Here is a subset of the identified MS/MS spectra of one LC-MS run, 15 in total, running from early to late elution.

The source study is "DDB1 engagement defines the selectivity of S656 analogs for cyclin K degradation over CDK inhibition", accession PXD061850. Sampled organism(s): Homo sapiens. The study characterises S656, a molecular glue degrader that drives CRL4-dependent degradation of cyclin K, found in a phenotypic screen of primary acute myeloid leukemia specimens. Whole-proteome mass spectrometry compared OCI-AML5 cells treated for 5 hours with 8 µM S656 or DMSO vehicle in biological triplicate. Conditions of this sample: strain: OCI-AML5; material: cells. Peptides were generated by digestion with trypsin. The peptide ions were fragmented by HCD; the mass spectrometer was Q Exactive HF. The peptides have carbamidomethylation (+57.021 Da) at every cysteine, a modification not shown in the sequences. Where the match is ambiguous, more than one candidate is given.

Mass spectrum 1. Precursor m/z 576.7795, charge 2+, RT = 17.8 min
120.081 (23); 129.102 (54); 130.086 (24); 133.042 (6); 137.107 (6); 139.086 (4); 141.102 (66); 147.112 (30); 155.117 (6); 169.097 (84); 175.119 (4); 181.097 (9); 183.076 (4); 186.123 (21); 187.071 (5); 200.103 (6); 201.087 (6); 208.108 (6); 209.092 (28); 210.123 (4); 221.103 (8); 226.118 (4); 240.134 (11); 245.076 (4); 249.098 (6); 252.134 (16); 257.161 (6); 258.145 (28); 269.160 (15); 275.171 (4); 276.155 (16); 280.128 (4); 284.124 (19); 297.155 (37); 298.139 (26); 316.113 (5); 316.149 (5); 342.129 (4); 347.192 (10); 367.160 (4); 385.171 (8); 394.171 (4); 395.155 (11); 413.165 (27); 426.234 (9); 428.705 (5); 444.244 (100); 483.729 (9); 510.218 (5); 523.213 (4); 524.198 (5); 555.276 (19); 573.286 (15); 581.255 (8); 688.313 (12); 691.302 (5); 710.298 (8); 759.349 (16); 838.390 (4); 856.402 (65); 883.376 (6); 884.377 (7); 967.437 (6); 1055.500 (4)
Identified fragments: 444.24: y4, 169.10: b2, 141.10: a2, 856.40: y8, 129.10: y1-H2O, 297.16: b3, 147.11: y1, 258.15: y2-H2O, 413.17: int(PADE), 298.14: int(EPA), 130.09: y1-NH3, 555.28: y5-H2O, 284.12: int(PAD), 276.16: y2, 759.35: y7, 269.16: a3, 573.29: y5, 688.31: y6, 347.19: y3, 483.73: y9-H2O++, 426.23: y4-H2O, 581.26: int(PADEPA), 200.10: int(AQ), 967.44: y9-NH3, 201.09: int(AE), 510.22: int(PADEP), 691.30: b7-H2O, 428.71: y8++, 187.07: int(AD), 316.11: int(ADE), 1055.50: y10, 183.08: int(AE-H2O), 280.13: b3-NH3, 838.39: y8-H2O, 342.13: int(DEP), 226.12: int(QP), 245.08: int(DE)
Proposed peptide: PAQPADEPAEK
Confidence in the match: 99%
Modified residues: none | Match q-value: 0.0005 | Cleavage: one end was not made by the enzyme

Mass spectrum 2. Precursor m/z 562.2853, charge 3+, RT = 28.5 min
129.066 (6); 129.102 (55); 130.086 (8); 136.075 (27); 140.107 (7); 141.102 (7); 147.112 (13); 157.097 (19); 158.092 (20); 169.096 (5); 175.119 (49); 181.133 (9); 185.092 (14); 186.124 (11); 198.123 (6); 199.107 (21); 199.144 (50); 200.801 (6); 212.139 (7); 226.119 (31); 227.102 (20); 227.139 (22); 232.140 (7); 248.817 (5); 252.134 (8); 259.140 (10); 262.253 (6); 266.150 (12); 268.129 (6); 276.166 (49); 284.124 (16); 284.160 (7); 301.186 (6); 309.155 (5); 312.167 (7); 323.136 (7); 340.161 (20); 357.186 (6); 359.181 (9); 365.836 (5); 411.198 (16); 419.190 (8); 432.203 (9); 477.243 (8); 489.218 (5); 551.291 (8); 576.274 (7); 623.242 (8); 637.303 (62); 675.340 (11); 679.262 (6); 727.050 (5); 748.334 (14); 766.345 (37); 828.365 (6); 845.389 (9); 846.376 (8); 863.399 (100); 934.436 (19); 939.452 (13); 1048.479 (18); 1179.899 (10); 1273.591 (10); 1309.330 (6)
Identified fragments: 863.40: y7, 637.30: y5, 199.14: a2, 175.12: y1, 766.35: y6, 226.12: int(PQ), 136.08: immonium Y, 227.14: b2, 199.11: int(PE-CO), 340.16: int(PQN), 227.10: int(PE), 158.09: y1-NH3, 934.44: y8, 1048.48: y9, 411.20: int(PQNA), 284.12: int(PEG), 748.33: y6-H2O, 266.15: b3-H2O, 186.12: int(GK), 1273.59: y11, 432.20: y7++, 845.39: y7-H2O, 846.38: y7-NH3, 284.16: b3, 141.10: int(AP-CO), 140.11: b1, 198.12: int(PQ-CO), 169.10: int(AP)
Proposed peptide: [Delta:H(2)C(2)]-LSGKPQNAPEGYQNR
Confidence in the match: 90%
Modified residues: an acetaldehyde adduct on the N-terminus | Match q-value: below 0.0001

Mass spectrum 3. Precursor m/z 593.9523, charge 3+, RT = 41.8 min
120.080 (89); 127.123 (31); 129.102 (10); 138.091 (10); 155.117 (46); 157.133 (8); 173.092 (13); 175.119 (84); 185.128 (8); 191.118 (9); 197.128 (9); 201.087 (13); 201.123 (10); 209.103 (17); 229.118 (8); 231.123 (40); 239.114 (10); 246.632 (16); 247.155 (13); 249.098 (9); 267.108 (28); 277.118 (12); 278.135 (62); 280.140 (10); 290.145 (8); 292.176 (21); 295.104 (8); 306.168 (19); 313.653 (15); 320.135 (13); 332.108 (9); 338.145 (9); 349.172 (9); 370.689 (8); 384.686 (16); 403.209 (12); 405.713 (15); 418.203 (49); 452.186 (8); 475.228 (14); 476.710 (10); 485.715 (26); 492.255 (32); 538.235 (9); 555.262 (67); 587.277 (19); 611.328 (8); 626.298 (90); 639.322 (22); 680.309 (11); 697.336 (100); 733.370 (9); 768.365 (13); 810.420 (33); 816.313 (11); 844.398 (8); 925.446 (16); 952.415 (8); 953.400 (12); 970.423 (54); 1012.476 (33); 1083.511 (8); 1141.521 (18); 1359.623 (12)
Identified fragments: 697.34: y6, 626.30: y5, 120.08: immonium F, 175.12: y1, 555.26: y4, 278.14: y4++, 970.42: b8, 418.20: y3, 155.12: b1, 1012.48: y9, 810.42: y7, 492.26: b4, 127.12: a1, 267.11: int(HE), 485.72: b8++, 639.32: b5, 292.18: b2, 1141.52: y10, 209.10: int(AH), 246.63: b4++, 384.69: b6++, 925.45: y8, 313.65: y5++, 405.71: y7++, 475.23: b4-NH3, 201.09: int(EA), 320.14: int(HEA-H2O), 173.09: int(EA-CO), 768.37: b6, 1359.62: y12, 953.40: b8-NH3, 277.12: int(FE), 403.21: b3-H2O, 476.71: b8-H2O++, 201.12: int(DL-CO), 239.11: int(HE-CO), 280.14: int(AAH), 349.17: y6++, 332.11: int(ESD), 338.15: int(HEA), 538.24: y4-NH3, 249.10: int(HE-H2O), 290.15: y2, 1083.51: b9, 452.19: int(AHQD), 952.42: b8-H2O, 157.13: int(LA-CO), 611.33: a5, 185.13: int(LA), 229.12: int(DL)
Proposed peptide: [Delta:H(2)C(2)]-KHEAFESDLAAHQDR
Confidence in the match: 90%
Modified residues: an acetaldehyde adduct on the N-terminus | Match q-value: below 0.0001

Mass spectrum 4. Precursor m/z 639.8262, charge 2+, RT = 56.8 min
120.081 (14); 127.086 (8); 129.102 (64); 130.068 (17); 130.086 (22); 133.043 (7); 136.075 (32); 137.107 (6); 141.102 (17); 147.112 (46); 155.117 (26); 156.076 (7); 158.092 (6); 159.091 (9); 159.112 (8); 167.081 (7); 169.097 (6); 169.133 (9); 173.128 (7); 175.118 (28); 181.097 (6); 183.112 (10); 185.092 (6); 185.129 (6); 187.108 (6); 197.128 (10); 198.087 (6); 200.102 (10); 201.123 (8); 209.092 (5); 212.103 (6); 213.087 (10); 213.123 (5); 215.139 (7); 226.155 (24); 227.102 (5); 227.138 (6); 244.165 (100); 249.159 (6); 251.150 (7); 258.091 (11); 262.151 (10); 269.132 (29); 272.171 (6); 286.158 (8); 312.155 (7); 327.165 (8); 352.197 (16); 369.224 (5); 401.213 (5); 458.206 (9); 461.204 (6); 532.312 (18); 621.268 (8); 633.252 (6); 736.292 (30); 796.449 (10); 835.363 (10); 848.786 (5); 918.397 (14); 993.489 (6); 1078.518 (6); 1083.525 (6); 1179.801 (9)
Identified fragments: 244.17: y2, 129.10: y1-H2O, 147.11: y1, 136.08: immonium Y, 736.29: b6, 269.13: b2-NH3, 226.16: y2-H2O, 130.09: y1-NH3, 130.07: a1, 918.40: b8-H2O, 183.11: int(VT-H2O), 197.13: int(VP), 835.36: b7, 458.21: b4, 169.13: int(VP-CO), 286.16: b2, 201.12: int(VT), 621.27: b5, 173.13: int(VT-CO), 227.14: y2-NH3, 993.49: y9
Proposed peptide: [Delta:H(2)C(2)]-MKGDYDVTVPK
Confidence in the match: 90%
Modified residues: an acetaldehyde adduct on the N-terminus | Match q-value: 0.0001

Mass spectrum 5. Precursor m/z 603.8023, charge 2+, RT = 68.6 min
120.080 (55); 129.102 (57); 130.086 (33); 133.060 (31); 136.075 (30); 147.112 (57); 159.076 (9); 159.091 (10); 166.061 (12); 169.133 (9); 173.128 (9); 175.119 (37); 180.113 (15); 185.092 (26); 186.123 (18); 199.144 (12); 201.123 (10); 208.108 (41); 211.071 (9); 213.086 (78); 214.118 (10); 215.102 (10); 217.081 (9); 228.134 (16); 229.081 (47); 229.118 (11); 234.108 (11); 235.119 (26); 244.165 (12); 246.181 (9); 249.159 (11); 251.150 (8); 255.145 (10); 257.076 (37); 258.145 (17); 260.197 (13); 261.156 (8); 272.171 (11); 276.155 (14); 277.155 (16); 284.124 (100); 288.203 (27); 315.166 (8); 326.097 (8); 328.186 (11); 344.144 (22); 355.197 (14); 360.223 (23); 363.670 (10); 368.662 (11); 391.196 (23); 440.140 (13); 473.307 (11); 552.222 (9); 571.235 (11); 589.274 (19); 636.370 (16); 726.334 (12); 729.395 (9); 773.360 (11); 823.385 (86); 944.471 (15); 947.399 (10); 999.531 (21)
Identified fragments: 147.11: y1, 129.10: y1-H2O, 229.08: a2, 257.08: b2, 130.09: y1-NH3, 136.08: immonium Y, 360.22: y3, 391.20: int(NLY), 636.37: y5, 440.14: b4-H2O, 473.31: y4, 571.24: b5, 246.18: y2, 315.17: int(SNL), 326.10: b3-H2O
Proposed peptide: [Delta:H(2)C(2)]-DDSNLYINVK
Confidence in the match: 85%
Modified residues: an acetaldehyde adduct on the N-terminus | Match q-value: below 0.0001

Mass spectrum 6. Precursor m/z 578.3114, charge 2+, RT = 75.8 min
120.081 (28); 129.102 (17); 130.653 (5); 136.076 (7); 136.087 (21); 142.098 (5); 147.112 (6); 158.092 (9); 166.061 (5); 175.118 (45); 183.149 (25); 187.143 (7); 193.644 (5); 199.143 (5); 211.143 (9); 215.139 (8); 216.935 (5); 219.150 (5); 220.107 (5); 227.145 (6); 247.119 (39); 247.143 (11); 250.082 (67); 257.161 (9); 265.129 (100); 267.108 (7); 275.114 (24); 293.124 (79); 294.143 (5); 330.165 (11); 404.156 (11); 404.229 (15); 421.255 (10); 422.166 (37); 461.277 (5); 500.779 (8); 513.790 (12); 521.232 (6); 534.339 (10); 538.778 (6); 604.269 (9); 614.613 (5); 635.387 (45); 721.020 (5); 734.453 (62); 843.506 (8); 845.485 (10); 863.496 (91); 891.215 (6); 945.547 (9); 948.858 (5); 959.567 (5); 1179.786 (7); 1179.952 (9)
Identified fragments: 265.13: a2, 863.50: y7, 293.12: b2, 734.45: y6, 175.12: y1, 635.39: y5, 422.17: b3, 120.08: immonium F, 275.11: b2-H2O, 404.23: y3-NH3, 247.14: int(FV), 330.17: int(EVT), 404.16: b3-H2O, 421.26: y3, 845.49: y7-H2O, 534.34: y4, 604.27: b5-H2O, 257.16: y2-NH3, 158.09: y1-NH3, 500.78: y8++, 215.14: int(TI), 267.11: int(HE), 187.14: int(TI-CO), 521.23: b4, 219.15: int(FV-CO), 461.28: int(VTIF)
Proposed peptide: [Delta:H(2)C(2)]-EHEVTIFVR
Confidence in the match: 85%
Modified residues: an acetaldehyde adduct on the N-terminus | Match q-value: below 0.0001

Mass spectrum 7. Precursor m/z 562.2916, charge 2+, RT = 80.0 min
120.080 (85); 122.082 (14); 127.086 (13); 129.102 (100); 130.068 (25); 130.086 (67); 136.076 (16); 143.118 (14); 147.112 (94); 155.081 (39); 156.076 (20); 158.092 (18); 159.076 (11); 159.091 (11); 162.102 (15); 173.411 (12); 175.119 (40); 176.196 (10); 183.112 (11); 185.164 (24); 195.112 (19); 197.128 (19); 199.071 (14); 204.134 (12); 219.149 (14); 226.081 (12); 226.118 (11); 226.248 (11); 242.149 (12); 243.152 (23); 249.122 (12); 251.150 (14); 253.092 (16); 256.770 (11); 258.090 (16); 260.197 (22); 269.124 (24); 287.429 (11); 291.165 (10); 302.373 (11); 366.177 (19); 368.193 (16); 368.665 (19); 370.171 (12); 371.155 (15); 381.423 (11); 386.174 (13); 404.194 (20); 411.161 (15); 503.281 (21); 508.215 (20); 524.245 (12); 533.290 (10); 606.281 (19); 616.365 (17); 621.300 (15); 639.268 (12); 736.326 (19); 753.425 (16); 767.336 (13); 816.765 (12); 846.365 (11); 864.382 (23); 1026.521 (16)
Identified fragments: 129.10: y1-H2O, 147.11: y1, 130.09: y1-NH3, 155.08: b2, 864.38: b8, 260.20: y2, 503.28: y4, 508.22: b5, 366.18: int(DHI), 736.33: b7, 368.67: b7++, 616.37: y5, 1026.52: y9, 753.43: y6, 371.16: b4, 411.16: int(GTDH), 621.30: b6, 127.09: a2, 846.37: b8-H2O
Proposed peptide: PGTDHIDQLK
Confidence in the match: 99%
Modified residues: none | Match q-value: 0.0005 | Cleavage: one end was not made by the enzyme

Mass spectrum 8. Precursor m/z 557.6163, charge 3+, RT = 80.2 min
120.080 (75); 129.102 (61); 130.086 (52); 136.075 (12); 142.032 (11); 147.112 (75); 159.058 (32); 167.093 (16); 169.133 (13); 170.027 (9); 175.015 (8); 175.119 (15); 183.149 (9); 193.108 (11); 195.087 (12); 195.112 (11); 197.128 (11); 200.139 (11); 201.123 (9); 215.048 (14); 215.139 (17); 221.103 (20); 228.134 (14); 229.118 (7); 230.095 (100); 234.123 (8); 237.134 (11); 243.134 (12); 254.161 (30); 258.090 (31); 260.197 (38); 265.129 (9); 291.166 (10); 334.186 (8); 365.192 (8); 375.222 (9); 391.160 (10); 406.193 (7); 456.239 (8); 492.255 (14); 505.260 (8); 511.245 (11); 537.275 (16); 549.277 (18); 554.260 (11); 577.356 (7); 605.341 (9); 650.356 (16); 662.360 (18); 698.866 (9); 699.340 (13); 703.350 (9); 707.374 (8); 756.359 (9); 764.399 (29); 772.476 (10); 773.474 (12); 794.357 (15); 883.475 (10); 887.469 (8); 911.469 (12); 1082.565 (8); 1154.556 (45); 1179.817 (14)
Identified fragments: 230.10: a2, 147.11: y1, 120.08: immonium F, 129.10: y1-H2O, 130.09: y1-NH3, 260.20: y2, 258.09: b2, 254.16: int(PR), 764.40: y6, 537.28: int(PRPEG), 650.36: y5, 794.36: b7, 228.13: int(LN), 200.14: int(LN-CO), 511.25: b4, 391.16: int(FQD), 698.87: y12-NH3++, 201.12: int(DL-CO), 375.22: y3, 707.37: y12++, 229.12: int(DL)
Proposed peptide: [Delta:H(2)C(2)]-ACPRPEGLNFQDLK
Confidence in the match: 90%
Modified residues: an acetaldehyde adduct on the N-terminus | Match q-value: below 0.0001

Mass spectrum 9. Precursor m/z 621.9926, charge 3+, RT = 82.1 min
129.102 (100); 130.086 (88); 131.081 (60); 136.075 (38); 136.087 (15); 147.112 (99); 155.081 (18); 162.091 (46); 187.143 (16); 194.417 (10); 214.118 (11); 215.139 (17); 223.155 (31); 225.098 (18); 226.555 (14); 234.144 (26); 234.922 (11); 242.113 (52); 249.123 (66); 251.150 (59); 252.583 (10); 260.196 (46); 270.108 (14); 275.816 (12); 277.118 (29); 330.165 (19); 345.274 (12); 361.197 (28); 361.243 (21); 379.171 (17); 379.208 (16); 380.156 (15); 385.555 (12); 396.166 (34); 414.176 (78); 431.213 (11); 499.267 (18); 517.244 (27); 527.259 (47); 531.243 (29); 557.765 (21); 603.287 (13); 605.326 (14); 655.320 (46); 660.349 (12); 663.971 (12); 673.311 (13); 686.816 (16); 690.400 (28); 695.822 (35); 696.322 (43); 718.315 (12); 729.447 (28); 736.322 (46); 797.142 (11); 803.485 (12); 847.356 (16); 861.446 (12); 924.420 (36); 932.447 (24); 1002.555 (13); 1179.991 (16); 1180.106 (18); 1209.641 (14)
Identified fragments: 129.10: y1-H2O, 147.11: y1, 130.09: y1-NH3, 414.18: b3, 249.12: a2, 251.15: int(HL), 527.26: b4, 162.09: a1, 260.20: y2, 655.32: b5, 696.32: b12++ isotope, 136.08: immonium Y, 924.42: b8, 695.82: b12++, 396.17: b3-H2O, 223.16: int(HL-CO), 531.24: b9++, 277.12: b2, 690.40: y6, 361.24: y3, 330.17: int(LTD), 155.08: int(PG), 225.10: int(SH), 499.27: a4, 215.14: int(LT), 187.14: int(LT-CO), 686.82: b12-H2O++, 379.21: int(HLQ), 270.11: int(PGD), 1209.64: y11, 605.33: y11++, 660.35: y12-H2O++, 803.49: y7, 431.21: int(TDIT)
Proposed peptide: [Delta:H(2)C(2)]-YSHLQPGDHLTDITLK
Confidence in the match: 85%
Modified residues: an acetaldehyde adduct on the N-terminus | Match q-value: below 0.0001

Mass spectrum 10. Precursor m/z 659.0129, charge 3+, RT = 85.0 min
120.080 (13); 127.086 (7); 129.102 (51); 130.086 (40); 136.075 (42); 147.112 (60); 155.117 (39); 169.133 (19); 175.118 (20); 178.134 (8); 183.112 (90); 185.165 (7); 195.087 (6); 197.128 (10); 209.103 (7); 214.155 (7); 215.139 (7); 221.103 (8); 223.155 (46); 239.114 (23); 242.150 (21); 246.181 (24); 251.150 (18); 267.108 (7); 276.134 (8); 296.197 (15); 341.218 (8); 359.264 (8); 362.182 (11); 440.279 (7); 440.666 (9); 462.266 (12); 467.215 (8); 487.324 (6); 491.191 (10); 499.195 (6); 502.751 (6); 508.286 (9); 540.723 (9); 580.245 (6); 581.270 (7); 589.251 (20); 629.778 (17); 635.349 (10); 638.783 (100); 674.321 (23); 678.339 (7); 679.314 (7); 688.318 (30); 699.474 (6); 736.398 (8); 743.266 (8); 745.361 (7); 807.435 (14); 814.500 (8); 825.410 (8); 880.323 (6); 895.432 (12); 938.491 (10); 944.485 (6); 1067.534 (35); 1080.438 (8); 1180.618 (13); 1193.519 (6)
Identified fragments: 638.78: b11++, 183.11: b2, 147.11: y1, 129.10: y1-H2O, 130.09: y1-NH3, 155.12: a2, 688.32: b12++, 246.18: y2, 239.11: int(TH), 242.15: int(IQ), 629.78: b11-H2O++, 296.20: b3, 895.43: b8, 197.13: int(LT-H2O), 635.35: b6, 341.22: int(VIQ), 221.10: int(TH-H2O), 814.50: y7, 359.26: y3, 267.11: int(EH), 215.14: int(LT), 581.27: b10++, 214.16: int(IQ-CO), 679.31: b12-H2O++, 487.32: y4, 699.47: y6, 499.20: int(HTME)
Proposed peptide: [Delta:H(2)C(2)]-VGLTHTMEHEDVIQIVK
Confidence in the match: 85%
Modified residues: an acetaldehyde adduct on the N-terminus | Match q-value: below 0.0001

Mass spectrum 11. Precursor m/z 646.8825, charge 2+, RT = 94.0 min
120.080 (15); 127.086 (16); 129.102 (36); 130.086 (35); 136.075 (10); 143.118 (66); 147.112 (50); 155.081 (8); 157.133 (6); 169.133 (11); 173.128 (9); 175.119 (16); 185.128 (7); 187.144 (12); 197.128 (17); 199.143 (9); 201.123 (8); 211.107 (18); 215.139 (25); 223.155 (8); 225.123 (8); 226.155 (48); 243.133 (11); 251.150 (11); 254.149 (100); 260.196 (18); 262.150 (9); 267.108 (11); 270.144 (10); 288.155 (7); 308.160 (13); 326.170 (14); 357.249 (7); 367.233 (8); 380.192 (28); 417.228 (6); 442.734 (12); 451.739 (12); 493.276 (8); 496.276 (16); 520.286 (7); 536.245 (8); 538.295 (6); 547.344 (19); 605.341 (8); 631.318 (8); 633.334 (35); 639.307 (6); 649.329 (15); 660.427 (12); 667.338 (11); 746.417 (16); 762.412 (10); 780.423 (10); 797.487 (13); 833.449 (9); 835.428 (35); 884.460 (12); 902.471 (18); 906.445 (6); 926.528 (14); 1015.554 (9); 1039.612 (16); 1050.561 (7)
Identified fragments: 254.15: b2, 147.11: y1, 226.16: a2, 129.10: y1-H2O, 130.09: y1-NH3, 633.33: b5, 380.19: int(IEH), 215.14: int(IE-CO), 547.34: y5, 902.47: b8-H2O, 260.20: y2, 746.42: b6, 1039.61: y9, 496.28: b4, 926.53: y8, 797.49: y7, 660.43: y6, 451.74: b8-H2O++, 251.15: int(HI), 243.13: int(IE), 267.11: int(EH), 270.14: int(ISS-H2O), 173.13: int(IS-CO), 1015.55: b9-H2O, 833.45: b7, 225.12: int(IE-H2O), 367.23: b3, 605.34: a5, 201.12: int(IS), 493.28: int(IEHI), 223.16: int(HI-CO), 288.16: int(ISS), 417.23: b7++
Proposed peptide: [Delta:H(2)C(2)]-VQIEHISSLIK
Confidence in the match: 90%
Modified residues: an acetaldehyde adduct on the N-terminus | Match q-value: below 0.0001

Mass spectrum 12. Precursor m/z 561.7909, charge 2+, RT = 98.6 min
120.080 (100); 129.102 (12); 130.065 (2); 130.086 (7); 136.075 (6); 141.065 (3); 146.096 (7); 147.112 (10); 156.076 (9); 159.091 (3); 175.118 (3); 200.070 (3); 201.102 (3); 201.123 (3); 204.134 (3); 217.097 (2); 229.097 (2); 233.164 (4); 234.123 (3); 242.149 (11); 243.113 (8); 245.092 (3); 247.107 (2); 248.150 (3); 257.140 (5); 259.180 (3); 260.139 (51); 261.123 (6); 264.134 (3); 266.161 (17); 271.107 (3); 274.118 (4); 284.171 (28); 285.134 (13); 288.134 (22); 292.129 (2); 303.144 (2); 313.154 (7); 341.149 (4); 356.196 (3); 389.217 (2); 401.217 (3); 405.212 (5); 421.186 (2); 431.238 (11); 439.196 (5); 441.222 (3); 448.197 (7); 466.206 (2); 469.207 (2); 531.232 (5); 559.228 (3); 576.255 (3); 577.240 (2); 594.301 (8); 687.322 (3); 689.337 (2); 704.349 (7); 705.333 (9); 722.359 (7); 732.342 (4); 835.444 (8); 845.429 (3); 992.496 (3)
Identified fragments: 120.08: immonium F, 260.14: a2, 284.17: y2, 288.13: b2, 266.16: y2-H2O, 285.13: int(FH), 129.10: y1-H2O, 431.24: y3, 242.15: int(IQ), 147.11: y1, 705.33: y5-NH3, 594.30: y4, 835.44: y6, 722.36: y5, 130.09: y1-NH3, 448.20: int(YFH), 136.08: immonium Y, 257.14: int(FH-CO), 405.21: int(IQY), 439.20: int(QYF), 271.11: b2-NH3, 264.13: int(QY-CO), 576.26: int(QYFH), 141.07: b1, 401.22: b3, 292.13: int(QY), 389.22: int(FIQ)
Proposed peptide: [Delta:H(2)C(2)]-NFIQYFHK
Confidence in the match: 85%
Modified residues: an acetaldehyde adduct on the N-terminus | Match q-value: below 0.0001

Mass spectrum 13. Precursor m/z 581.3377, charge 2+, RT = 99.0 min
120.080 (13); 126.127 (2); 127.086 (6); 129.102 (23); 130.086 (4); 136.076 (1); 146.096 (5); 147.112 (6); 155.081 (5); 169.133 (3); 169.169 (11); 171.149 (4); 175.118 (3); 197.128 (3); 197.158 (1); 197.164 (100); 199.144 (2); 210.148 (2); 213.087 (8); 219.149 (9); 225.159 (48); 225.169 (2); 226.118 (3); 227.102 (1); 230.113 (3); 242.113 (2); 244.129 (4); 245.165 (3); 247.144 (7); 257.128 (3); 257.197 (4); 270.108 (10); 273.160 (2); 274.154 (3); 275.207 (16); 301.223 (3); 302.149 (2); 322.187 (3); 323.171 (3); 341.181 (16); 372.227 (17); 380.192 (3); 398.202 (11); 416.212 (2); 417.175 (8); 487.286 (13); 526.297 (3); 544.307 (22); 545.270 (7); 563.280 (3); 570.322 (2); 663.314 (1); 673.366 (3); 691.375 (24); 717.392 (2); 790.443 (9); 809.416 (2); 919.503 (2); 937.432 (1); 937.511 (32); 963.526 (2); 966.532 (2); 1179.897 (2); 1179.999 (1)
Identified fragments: 197.16: a2, 225.16: b2, 937.51: y8, 691.38: y6, 129.10: y1-H2O, 544.31: y5, 372.23: b3, 341.18: int(PDK), 275.21: y2, 120.08: immonium F, 487.29: y4, 398.20: int(GPDK), 270.11: int(GPD), 790.44: y7, 219.15: int(VF-CO), 213.09: int(PD), 417.18: int(FGPD), 247.14: int(VF), 127.09: int(GP-CO), 147.11: y1, 155.08: int(GP), 257.20: y2-H2O, 130.09: y1-NH3, 244.13: int(DK), 673.37: y6-H2O, 526.30: y5-H2O, 302.15: int(FGP), 919.50: y8-H2O
Proposed peptide: [Delta:H(2)C(2)]-VVFVFGPDKK
Confidence in the match: 85%
Modified residues: an acetaldehyde adduct on the N-terminus | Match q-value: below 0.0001

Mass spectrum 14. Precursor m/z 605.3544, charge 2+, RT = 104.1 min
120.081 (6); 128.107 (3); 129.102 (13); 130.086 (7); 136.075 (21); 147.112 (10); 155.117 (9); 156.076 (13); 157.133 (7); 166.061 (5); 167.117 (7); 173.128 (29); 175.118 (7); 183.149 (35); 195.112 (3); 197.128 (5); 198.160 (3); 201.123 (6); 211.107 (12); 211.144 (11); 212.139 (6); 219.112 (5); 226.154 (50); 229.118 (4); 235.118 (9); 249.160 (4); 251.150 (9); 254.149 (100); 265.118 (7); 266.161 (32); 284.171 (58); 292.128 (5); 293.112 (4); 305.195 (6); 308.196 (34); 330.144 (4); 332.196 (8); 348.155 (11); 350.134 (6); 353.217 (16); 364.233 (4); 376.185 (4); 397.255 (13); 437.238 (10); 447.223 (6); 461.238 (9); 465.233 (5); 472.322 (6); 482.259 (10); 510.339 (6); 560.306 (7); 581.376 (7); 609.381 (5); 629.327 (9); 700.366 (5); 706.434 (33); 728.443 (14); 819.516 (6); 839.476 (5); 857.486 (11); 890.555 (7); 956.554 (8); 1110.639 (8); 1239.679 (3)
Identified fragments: 254.15: b2, 284.17: y2, 226.15: a2, 266.16: y2-H2O, 353.22: b3, 728.44: y6, 397.26: y3, 129.10: y1-H2O, 211.11: int(VE-H2O), 857.49: y7, 348.16: int(EFA), 147.11: y1, 482.26: b4, 251.15: int(IH), 461.24: int(EFAL), 629.33: b5, 956.55: y8, 332.20: int(FAL), 581.38: y5, 130.09: y1-NH3, 201.12: int(VE-CO), 447.22: int(VEFA), 120.08: immonium F, 510.34: y4, 700.37: b6, 465.23: b4-NH3, 219.11: int(FA), 839.48: y7-H2O, 376.19: int(VEF), 364.23: int(LIH), 229.12: int(VE), 330.14: int(EFA-H2O)
Proposed peptide: [Delta:H(2)C(2)]-LNVEFALIHK
Confidence in the match: 90%
Modified residues: an acetaldehyde adduct on the N-terminus | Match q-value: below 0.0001

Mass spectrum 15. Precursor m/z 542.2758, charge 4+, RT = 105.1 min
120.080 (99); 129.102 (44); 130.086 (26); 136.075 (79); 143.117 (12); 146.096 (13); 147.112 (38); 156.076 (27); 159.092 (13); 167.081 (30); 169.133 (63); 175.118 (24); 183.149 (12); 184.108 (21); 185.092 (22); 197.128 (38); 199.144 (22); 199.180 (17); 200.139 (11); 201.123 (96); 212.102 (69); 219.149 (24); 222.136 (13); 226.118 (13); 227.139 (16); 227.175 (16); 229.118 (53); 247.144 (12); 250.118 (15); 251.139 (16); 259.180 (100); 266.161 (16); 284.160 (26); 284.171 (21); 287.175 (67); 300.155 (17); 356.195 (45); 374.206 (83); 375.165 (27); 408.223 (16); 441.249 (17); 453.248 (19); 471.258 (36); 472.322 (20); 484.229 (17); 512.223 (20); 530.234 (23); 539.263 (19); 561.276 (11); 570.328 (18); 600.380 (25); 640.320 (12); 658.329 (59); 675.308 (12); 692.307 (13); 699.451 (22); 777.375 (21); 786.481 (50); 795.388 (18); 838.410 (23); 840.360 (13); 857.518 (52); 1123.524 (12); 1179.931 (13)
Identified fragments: 259.18: a2, 120.08: immonium F, 374.21: b3, 136.08: immonium Y, 287.18: b2, 658.33: y5, 356.20: b3-H2O, 129.10: y1-H2O, 147.11: y1, 471.26: b4, 375.17: int(PNY), 130.09: y1-NH3, 284.16: int(SPV), 284.17: y2, 512.22: int(HPNY), 453.25: b4-H2O, 570.33: b5, 795.39: y6, 266.16: y2-H2O, 146.10: a1, 692.31: y11-NH3++, 1123.52: y9, 561.28: y4
Proposed peptide: [Delta:H(2)C(2)]-FLSPVVPNYDNVHPNYHK
Confidence in the match: 90%
Modified residues: an acetaldehyde adduct on the N-terminus | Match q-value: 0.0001